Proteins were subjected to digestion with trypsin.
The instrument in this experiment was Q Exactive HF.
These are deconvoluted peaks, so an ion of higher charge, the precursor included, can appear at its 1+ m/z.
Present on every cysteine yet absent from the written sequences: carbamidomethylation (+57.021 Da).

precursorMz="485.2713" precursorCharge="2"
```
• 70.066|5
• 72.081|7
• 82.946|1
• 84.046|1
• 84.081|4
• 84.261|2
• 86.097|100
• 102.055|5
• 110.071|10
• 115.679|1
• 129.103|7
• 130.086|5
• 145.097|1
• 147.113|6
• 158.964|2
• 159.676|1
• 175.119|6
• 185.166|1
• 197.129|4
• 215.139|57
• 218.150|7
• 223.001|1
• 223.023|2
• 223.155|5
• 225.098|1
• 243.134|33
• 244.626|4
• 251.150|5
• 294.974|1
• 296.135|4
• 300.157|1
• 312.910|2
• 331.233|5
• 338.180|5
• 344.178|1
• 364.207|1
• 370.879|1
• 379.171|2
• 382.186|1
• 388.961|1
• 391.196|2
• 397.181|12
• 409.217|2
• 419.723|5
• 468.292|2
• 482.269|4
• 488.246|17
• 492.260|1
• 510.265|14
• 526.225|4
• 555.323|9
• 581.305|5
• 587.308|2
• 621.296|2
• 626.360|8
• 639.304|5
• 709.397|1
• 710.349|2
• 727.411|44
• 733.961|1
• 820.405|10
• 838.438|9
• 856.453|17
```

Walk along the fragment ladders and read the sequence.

In neutral form, the 2+ precursor at m/z 485.2713 has a mass of 968.528 Da.

The y ions, taken from the C-terminus, build up from water plus a proton (19.018):
y1 147.113: +128.095 = K
y2 218.150: +71.037 = A
y3 331.233: +113.083 = L/I
y4 468.292: +137.059 = H
y5 555.323: +87.031 = S
y6 626.360: +71.037 = A
y7 727.411: +101.051 = T
y8 856.453: +129.042 = E
Remainder from the last y ion to MH+: 113.08 = L/I

With a proton (1.007) as the starting point, the b ladder from the N-terminus reads:
b2 243.134: +242.127 = a gap, perhaps E + L/I, or K + N
b3 344.178: +101.044 = T
b ion 639.304: +295.126 = unidentified residues
From the end of the b ladder to the whole peptide (MH+, less water): 312.22 = possibly R + R

The peptide matched here is IETASHIAK; its mass is calculated as 968.529 Da. The mass differences alone cannot distinguish L from I.

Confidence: 99%
Explained peaks: [(84.05, "immonium E-18"), (84.08, "immonium K-17"), (86.10, "immonium L/I"), (102.06, "immonium E"), (110.07, "immonium H"), (129.10, "y1-18"), (130.09, "y1-17"), (147.11, "y1"), (215.14, "a2"), (218.15, "y2"), (223.16, "int(HI-28)"), (225.10, "int(SH)"), (243.13, "b2"), (251.15, "int(HI)"), (296.14, "int(ASH)"), (331.23, "y3"), (338.18, "int(SHI)"), (344.18, "b3"), (364.21, "y7^2+"), (397.18, "int(TASH)"), (409.22, "int(ASHI)"), (419.72, "y8-18^2+"), (468.29, "y4"), (555.32, "y5"), (621.30, "b6-18"), (626.36, "y6"), (639.30, "b6"), (709.40, "y7-18"), (727.41, "y7"), (838.44, "y8-18"), (856.45, "y8")]